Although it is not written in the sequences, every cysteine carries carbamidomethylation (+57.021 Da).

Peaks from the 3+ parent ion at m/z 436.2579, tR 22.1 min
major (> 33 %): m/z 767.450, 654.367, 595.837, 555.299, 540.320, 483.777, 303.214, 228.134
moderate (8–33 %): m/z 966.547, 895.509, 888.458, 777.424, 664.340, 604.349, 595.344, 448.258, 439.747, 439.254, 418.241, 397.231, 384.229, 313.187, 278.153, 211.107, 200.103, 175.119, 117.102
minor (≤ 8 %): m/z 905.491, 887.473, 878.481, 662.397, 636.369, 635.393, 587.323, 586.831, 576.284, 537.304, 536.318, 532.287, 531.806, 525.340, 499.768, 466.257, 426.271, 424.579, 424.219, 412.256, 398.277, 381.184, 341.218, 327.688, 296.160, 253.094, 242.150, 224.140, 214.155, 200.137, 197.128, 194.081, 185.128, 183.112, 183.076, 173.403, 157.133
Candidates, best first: {"VQLAQLVHDKR": "99%"}
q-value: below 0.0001
Protein: Pilus assembly protein, PilO (FEAC_24830, A0A0D8FR94)
Residues: 55-65
Taxon: Ferrimicrobium acidiphilum
Order not shown by the fragments: none
Peak identities: {"303.214": "y2", "595.837": "y10-NH3++", "483.777": "y8++", "555.299": "y4", "228.134": "b2", "654.367": "y5", "767.450": "y6", "313.187": "internal QLA", "211.107": "b2-NH3", "439.747": "y7-NH3++", "604.349": "y10++", "175.119": "y1", "448.258": "y7++", "595.344": "y10-H2O++", "895.509": "y7", "966.547": "y8", "200.103": "internal AQ", "418.241": "y3", "439.254": "y7-H2O++", "384.229": "y6++", "278.153": "y4++", "214.155": "internal QL-CO", "426.271": "internal LAQL", "185.128": "internal LA", "157.133": "internal LA-CO", "242.150": "internal QL", "531.806": "y9-NH3++", "878.481": "y7-NH3", "327.688": "y5++", "341.218": "b3", "412.256": "b4", "253.094": "internal HD", "635.393": "b6-H2O", "200.137": "a2", "636.369": "b6-NH3"}

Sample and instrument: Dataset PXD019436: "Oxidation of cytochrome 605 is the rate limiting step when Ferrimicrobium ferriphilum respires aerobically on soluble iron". Species sampled: Ferrimicrobium acidiphilum DSM 19497. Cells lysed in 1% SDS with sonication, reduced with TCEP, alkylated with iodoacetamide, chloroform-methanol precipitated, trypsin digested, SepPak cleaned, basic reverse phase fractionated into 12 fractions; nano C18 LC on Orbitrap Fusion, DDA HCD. Conditions of this sample: strain: DSM 19497; material: cells. Proteins were cut into peptides with trypsin. Instrument and fragmentation method: Orbitrap Fusion, HCD.